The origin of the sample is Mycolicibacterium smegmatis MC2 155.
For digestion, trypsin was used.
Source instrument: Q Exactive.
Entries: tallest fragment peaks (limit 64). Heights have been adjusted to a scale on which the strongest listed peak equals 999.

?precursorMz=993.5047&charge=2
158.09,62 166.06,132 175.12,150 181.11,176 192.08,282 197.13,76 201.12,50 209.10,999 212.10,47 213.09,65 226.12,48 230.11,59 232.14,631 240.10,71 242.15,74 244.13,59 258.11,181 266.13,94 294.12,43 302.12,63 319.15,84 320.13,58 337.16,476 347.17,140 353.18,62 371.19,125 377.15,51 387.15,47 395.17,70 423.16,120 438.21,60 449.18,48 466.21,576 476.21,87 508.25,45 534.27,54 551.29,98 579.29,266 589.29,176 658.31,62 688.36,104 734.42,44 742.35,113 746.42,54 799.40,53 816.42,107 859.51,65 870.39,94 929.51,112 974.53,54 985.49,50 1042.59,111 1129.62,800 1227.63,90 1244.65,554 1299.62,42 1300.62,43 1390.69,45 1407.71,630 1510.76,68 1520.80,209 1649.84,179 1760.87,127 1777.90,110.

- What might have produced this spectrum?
  AHQEIYN(+0.98)SLLQVLEDGR
Confidence in the match: confident, 99%

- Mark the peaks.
  b2 = 209.10; y10 = 1129.62; y2 = 232.14; y12 = 1407.71; b4 = 466.21; y11 = 1244.65; b3 = 337.16; b5 = 579.29; y13 = 1520.80; QE internal = 258.11; y14 = 1649.84; y5 = 589.29; a2 = 181.11; y1 = 175.12; y3 = 347.17; y15-NH3 = 1760.87; QEI internal = 371.19; b6 = 742.35; y8 = 929.51; y9 = 1042.59; y15 = 1777.90; y7 = 816.42; y6 = 688.36; a5 = 551.29; HQ internal = 266.13; y11-NH3 = 1227.63; y4 = 476.21; b3-H2O = 319.15; LQ internal = 242.15; QE-H2O internal = 240.10; HQE internal = 395.17; QEI-H2O internal = 353.18; y1-NH3 = 158.09; a4 = 438.21; QE-CO internal = 230.11; b3-NH3 = 320.13; y7-NH3 = 799.40; HQE-H2O internal = 377.15; SL internal = 201.12; b4-NH3 = 449.18; y12-NH3 = 1390.69; HQEI internal = 508.25